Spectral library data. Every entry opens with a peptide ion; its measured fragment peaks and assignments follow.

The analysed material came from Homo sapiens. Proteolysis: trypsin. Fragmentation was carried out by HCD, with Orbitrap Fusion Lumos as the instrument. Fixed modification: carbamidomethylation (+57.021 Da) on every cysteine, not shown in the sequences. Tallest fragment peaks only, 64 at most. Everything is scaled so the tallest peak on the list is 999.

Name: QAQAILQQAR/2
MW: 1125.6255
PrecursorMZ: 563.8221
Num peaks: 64
127.09 80
129.07 33
139.09 19
149.82 20
154.10 151
155.08 209
157.13 20
167.08 22
171.08 31
172.11 171 a2
175.12 123 y1
182.09 281 b2-H2O
183.08 124 b2-NH3
200.10 217 b2
229.13 20 y2-NH3
242.15 31 int(LQ)
246.16 68 y2
257.13 19 int(QQ)
258.09 25
271.14 29 int(AQA)
283.14 42
294.11 20
310.15 126 b3-H2O
311.14 678 b3-NH3
313.19 37 int(QAI)
328.16 131 b3
337.15 48
339.17 20
354.18 30
357.16 120
365.15 38
370.21 20 int(LQQ)
374.22 146 y3
381.19 107 b4-H2O
382.17 354 b4-NH3
399.20 54 b4
403.20 24
414.18 21
455.27 104
467.26 24
484.27 29 y4-H2O
485.25 63 y4-NH3
494.27 52 b5-H2O
495.26 60 b5-NH3
502.28 380 y4
536.28 79
541.79 48
545.23 22
545.81 20
546.22 28
546.31 60
554.82 536 precursor-H2O^2
598.33 56 y5-NH3
607.35 23
615.36 999 y5
657.37 27
711.42 21 y6-NH3
728.44 551 y6
799.48 703 y7
909.53 24
910.52 118 y8-NH3
927.54 588 y8
972.50 32
998.58 125 y9
How sure: near certain, 99%